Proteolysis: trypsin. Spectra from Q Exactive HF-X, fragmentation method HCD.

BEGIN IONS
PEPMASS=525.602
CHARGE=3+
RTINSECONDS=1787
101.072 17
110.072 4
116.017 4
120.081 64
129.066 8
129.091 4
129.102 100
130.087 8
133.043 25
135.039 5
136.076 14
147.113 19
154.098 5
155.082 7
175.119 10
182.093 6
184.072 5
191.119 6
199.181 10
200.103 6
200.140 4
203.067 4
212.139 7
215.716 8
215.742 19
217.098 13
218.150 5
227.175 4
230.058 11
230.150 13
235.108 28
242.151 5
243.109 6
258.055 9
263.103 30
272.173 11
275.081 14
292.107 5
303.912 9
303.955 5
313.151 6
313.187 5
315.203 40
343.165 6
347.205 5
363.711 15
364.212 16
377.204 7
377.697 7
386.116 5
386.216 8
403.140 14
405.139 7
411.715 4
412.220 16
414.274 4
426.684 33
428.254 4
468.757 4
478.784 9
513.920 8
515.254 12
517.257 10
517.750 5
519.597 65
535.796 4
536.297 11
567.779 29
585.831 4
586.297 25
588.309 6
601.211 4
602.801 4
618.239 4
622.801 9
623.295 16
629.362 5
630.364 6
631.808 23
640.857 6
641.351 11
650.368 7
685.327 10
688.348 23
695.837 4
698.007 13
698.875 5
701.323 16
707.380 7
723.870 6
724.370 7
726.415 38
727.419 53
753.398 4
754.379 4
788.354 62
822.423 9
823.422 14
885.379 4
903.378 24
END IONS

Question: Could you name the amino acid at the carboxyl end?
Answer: The residue is arginine (R).

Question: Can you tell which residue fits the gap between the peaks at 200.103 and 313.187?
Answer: Observed 113.084, residue mass 113.084, matched to leucine or isoleucine (L/I).

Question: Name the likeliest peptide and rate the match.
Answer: QALQTSQAERDTAR, 0.99

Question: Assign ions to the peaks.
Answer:
m/z 101.072: a1
m/z 175.119: y1
m/z 182.093: b2-H2O
m/z 200.103: b2
m/z 313.187: b3
m/z 347.205: y3
m/z 517.257: y9²⁺
m/z 519.597: p-H2O³⁺
m/z 567.779: y10²⁺
m/z 622.801: y11-H2O²⁺
m/z 623.295: y11-NH3²⁺
m/z 631.808: y11²⁺
m/z 688.348: y12²⁺
m/z 723.870: y13²⁺
m/z 724.370: y13²⁺ 13C
Likely co-fragmented peptide: FDSDAENPR [z=2] - b2 263.103, y2 272.173, y3 386.216, y4 515.254, y5 586.297, y6 701.323, y7 788.354, y8 903.378